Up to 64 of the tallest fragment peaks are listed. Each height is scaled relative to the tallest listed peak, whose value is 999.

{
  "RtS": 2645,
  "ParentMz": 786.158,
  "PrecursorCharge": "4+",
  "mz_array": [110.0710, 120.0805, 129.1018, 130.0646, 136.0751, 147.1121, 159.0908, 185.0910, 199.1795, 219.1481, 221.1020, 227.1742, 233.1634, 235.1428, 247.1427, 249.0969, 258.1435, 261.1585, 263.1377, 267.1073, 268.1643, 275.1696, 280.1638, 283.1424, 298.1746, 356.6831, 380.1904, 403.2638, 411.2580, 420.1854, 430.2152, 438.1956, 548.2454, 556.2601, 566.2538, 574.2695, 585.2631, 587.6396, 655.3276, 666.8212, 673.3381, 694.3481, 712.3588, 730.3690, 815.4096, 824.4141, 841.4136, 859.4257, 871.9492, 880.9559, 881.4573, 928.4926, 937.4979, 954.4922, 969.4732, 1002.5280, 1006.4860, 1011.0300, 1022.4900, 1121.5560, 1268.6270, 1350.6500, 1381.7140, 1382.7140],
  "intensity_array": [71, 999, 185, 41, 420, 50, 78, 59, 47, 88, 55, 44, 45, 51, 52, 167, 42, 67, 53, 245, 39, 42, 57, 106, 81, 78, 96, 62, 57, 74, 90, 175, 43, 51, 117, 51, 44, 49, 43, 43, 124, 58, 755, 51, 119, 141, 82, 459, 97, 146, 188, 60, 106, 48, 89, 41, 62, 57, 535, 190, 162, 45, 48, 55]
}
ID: EHIGHVWFTKDPSIILFVYFPD[-18.0106]DKQK
Probability: 45%
Other candidates: EHIGHVWFTKDPSIILFVYFPDD[-18.0106]KQK, probability 45%
The fragments leave the site open.
Assignments for the leading candidate:
y1 147.1121
y2 275.1696
y3 403.2638
y6 712.3588
y6²⁺ 356.6831
y8 1022.4900
y9 1121.5560
y10 1268.6270
y11 1381.7140
b2 267.1073
b3 380.1904
b5 574.2695
b6 673.3381
b7²⁺ 430.2152
b8 1006.4860
b11 1350.6500
b14²⁺ 824.4141
b15²⁺ 880.9559
b15³⁺ 587.6396
b16²⁺ 937.4979
b17²⁺ 1011.0300
y1-H2O 129.1018
y2-NH3 258.1435
y6-H2O 694.3481
b2-H2O 249.0969
b5-H2O 556.2601
b6-H2O 655.3276
b7-H2O 841.4136
b11-H2O²⁺ 666.8212
b14-H2O²⁺ 815.4096
b15-H2O²⁺ 871.9492
b16-H2O²⁺ 928.4926
internal-PS 185.0910
internal-II-CO 199.1795
internal-FV-CO 219.1481
internal-II 227.1742
internal-LF-CO 233.1634
internal-VY-CO 235.1428
internal-FV 247.1427
internal-LF 261.1585
internal-VY 263.1377
internal-PSI-H2O 280.1638
internal-PSI 298.1746
internal-PSII 411.2580
internal-PD[-18.0106]DK 438.1956
internal-PD[-18.0106]DKQ 566.2538
immonium H 110.0710
immonium F 120.0805
immonium Y 136.0751
immonium W 159.0908
b15²⁺ M+1 881.4573
y11 M+1 1382.7140

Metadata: Material from Equus caballus was analysed. Sample conditions: material: pregnant mare serum gonadotropin product; product: company A. Cleaved with trypsin. The data come from Q Exactive.